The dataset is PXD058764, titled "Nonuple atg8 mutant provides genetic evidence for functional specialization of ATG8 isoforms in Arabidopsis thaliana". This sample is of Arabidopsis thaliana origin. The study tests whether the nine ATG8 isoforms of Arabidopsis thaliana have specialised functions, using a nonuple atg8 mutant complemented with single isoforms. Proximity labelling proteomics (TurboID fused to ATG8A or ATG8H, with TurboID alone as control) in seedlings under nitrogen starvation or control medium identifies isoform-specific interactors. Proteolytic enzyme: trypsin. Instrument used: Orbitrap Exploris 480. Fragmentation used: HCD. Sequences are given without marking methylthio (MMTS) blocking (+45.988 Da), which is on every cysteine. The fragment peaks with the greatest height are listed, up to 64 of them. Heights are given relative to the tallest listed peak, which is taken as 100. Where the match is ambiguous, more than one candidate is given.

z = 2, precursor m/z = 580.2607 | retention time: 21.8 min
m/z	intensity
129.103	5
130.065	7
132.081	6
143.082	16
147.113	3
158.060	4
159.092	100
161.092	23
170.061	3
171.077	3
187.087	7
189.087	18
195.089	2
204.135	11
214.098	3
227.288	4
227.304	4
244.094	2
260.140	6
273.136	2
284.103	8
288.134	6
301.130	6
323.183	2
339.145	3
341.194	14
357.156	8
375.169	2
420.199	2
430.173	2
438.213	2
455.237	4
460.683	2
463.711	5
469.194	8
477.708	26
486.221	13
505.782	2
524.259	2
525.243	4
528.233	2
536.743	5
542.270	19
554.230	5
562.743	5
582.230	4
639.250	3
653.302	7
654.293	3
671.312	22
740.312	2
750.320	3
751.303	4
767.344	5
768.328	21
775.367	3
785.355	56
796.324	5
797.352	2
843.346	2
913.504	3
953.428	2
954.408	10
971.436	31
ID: STWNESNHGK [confident, 99%]
Modifications: none
Cleavages seen: 9 of 9
Observed mass: 1158.507 Da
Fragment matches: 159.092: imm(W); 785.355: y7; 971.436: y8; 477.708: y8-NH3^2+; 161.092: a2; 671.312: y6; 768.328: y7-NH3; 542.270: y5; 189.087: b2; 341.194: y3; 486.221: y8^2+; 204.135: y2; 954.408: y8-NH3; 357.156: b3-H2O; 653.302: y6-H2O; 301.130: int(WN); 260.140: int(TW-CO); 288.134: int(TW); 536.743: y9^2+; 129.103: y1-H2O; 767.344: y7-H2O; 455.237: y4; 525.243: y5-NH3; 339.145: int(SNH); 171.077: b2-H2O; 147.113: y1; 375.169: b3; 244.094: int(NE); 953.428: y8-H2O; 323.183: y3-H2O; 195.089: int(HG); 430.173: int(WNE); 524.259: y5-H2O; 438.213: y4-NH3; 273.136: int(WN-CO); 528.233: y9-NH3^2+